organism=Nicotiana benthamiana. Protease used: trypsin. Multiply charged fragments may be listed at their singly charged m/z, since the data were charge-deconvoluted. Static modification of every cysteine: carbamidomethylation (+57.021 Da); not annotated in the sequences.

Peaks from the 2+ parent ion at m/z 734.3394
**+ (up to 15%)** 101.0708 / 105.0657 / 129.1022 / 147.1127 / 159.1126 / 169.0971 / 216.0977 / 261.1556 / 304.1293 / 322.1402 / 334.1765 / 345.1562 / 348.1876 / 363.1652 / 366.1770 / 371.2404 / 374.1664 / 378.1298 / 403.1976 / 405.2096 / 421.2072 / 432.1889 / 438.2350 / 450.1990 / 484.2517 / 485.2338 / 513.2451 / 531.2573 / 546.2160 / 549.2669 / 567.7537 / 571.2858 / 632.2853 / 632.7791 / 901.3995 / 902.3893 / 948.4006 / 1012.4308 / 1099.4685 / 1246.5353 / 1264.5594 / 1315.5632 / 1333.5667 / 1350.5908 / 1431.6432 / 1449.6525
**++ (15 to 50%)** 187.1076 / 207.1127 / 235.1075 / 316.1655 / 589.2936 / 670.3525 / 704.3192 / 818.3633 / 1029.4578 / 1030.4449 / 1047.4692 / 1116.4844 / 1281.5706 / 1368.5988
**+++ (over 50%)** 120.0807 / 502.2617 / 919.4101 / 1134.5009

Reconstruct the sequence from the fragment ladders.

Precursor: m/z 734.3394; charge: 2+; neutral mass: 1466.664 Da.

y ions read from the C-terminal end; the starting point is water plus a proton (19.018):
y1 147.1127: +128.0949 = K
y2 261.1556: +114.0429 = N
y3 348.1876: +87.0320 = S
y4 405.2096: +57.0220 = G
y5 502.2617: +97.0521 = P
y6 589.2936: +87.0319 = S
y7 704.3192: +115.0256 = D
y8 818.3633: +114.0441 = N
y9 919.4101: +101.0468 = T
y10 1047.4692: +128.0591 = Q
y11 1134.5009: +87.0317 = S
y12 1281.5706: +147.0697 = F
y13 1368.5988: +87.0282 = S
Final y -> MH+: 99.07 = V

b series, reading in from the N-terminus, initial value a proton (1.007):
b2 187.1076: +186.1003 = possibly S + V
b3 334.1765: +147.0689 = F
b4 421.2072: +87.0307 = S
b5 549.2669: +128.0597 = Q

Sequence matched: VSFSQTNDSPGSNK (theoretical mass 1466.664 Da).

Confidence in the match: almost certain, 99%
Peak annotations: 101.0708 is imm(Q) | 120.0807 is imm(F) | 129.1022 is y(1)-H2O | 147.1127 is y(1) | 159.1126 is a(2) | 169.0971 is b(2)-H2O | 187.1076 is b(2) | 207.1127 is internal SF-CO | 216.0977 is internal SQ | 235.1075 is internal SF | 261.1556 is y(2) | 304.1293 is internal SFS-H2O | 316.1655 is b(3)-H2O | 322.1402 is internal SFS | 334.1765 is b(3) | 345.1562 is internal FSQ-H2O | 348.1876 is y(3) | 363.1652 is internal FSQ | 403.1976 is b(4)-H2O | 405.2096 is y(4) | 421.2072 is b(4) | 450.1990 is internal SFSQ | 484.2517 is y(5)-H2O | 485.2338 is y(5)-NH3 | 502.2617 is y(5) | 531.2573 is b(5)-H2O | 549.2669 is b(5) | 567.7537 is y(11) 2+ | 571.2858 is y(6)-H2O | 589.2936 is y(6) | 632.2853 is y(12)-H2O 2+ | 632.7791 is y(12)-NH3 2+ | 704.3192 is y(7) | 818.3633 is y(8) | 901.3995 is y(9)-H2O | 902.3893 is y(9)-NH3 | 919.4101 is y(9) | 948.4006 is b(9)-H2O | 1029.4578 is y(10)-H2O | 1030.4449 is y(10)-NH3 | 1047.4692 is y(10) | 1116.4844 is y(11)-H2O | 1134.5009 is y(11) | 1281.5706 is y(12) | 1350.5908 is y(13)-H2O | 1368.5988 is y(13)